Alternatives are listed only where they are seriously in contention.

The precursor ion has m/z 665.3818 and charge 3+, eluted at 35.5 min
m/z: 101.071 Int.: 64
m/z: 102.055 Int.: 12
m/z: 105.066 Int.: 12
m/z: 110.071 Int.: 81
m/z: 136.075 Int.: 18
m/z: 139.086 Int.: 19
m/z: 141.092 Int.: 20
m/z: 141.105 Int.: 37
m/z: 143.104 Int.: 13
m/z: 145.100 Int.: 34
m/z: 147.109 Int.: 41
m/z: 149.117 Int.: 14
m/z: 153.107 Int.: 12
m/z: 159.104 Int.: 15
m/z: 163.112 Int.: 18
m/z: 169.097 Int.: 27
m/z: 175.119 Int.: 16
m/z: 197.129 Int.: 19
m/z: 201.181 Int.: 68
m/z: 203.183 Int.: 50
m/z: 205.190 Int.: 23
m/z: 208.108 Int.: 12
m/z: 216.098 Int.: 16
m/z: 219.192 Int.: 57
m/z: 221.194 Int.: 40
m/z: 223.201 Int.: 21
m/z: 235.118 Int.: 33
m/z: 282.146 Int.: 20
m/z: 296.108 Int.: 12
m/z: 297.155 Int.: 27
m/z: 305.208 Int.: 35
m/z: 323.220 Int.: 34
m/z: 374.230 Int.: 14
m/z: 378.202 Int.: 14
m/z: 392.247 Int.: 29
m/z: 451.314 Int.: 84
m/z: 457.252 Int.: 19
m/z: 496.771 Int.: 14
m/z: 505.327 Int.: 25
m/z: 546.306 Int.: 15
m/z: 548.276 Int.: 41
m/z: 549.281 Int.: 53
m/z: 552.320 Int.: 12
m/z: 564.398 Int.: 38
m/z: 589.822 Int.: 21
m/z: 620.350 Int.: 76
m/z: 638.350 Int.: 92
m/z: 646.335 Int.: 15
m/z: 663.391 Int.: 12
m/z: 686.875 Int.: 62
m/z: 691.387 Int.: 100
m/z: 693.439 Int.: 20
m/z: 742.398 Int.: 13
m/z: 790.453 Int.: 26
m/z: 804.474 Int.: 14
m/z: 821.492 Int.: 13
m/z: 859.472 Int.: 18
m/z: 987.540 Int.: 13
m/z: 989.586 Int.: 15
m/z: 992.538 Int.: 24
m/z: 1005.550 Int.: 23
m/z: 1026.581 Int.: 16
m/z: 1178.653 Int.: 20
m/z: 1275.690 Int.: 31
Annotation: immonium Q (101.071) | immonium E (102.055) | internal QPA (297.155) | cleaved tag (305.208) | b1+ (392.247) | y1+ (451.314) | b2+ (505.327) | y2+ (564.398) | b3+ (620.350) | a4+ (663.391) | b4+ (691.387) | y3+ (693.439) | b5+ (790.453) | y4-NH3+ (804.474) | y4+ (821.492) | b6-H2O+ (859.472) | b7-H2O+ (987.540) | y6+ (989.586) | b7+ (1005.550)
Rank 1: (+304.21)-SLDAVSQPAQELK(+304.21) [near certain]
PTMs: an iTRAQ 8-plex tag on the N-terminus and an iTRAQ 8-plex tag on K13
Molecular formula: C73[13C]14H148N22[15N]2O28
Theoretical neutral mass: 1993.1305 Da
Precursor mass error: -3.5 ppm
Bonds covered: 10 of 12
Measured neutral mass: 1993.124 Da
Order not fixed by the main ion series: S6-Q7, P8-A9

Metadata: The sample was sourced from Capra hircus. Conditions of this sample: strain: Anhui white goat; material: ovary; itraq mix: prepubertal and pubertal ovaries. Proteolysis: trypsin. Mass spectrometer used: Q Exactive HF.